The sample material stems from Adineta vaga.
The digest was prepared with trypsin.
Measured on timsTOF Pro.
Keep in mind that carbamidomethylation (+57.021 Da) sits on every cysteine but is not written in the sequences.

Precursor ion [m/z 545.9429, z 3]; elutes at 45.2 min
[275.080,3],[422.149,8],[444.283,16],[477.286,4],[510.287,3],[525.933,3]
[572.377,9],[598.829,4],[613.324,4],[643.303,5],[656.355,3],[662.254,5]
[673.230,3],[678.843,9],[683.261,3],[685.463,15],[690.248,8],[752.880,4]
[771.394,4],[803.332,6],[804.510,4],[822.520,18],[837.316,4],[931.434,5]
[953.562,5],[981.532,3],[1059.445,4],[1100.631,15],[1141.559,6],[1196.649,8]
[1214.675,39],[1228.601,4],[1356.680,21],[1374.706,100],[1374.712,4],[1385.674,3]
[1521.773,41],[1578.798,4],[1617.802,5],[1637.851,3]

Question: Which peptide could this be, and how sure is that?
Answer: GGFCNFMHLKPISK (very high)

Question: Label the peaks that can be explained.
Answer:
275.08	int(CN)
422.15	b4
444.28	y4
477.29	y8++
510.29	int(MHLK)
572.38	y5
683.26	b6
685.46	y6
752.88	y12-NH3++
804.51	y7-H2O
822.52	y7
953.56	y8
1100.63	y9
1214.68	y10
1374.71	y11
1521.77	y12
1578.80	y13

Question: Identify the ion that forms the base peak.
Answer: You are looking at y11 at m/z 1374.706, which corresponds to the last 11 residues (CNFMHLKPISK), charge 1+.

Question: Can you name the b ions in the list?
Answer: b4 and b6.

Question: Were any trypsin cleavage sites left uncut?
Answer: No, none.

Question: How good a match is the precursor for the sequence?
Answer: The calculated m/z comes out at 545.9427, for an error of +0.4 ppm.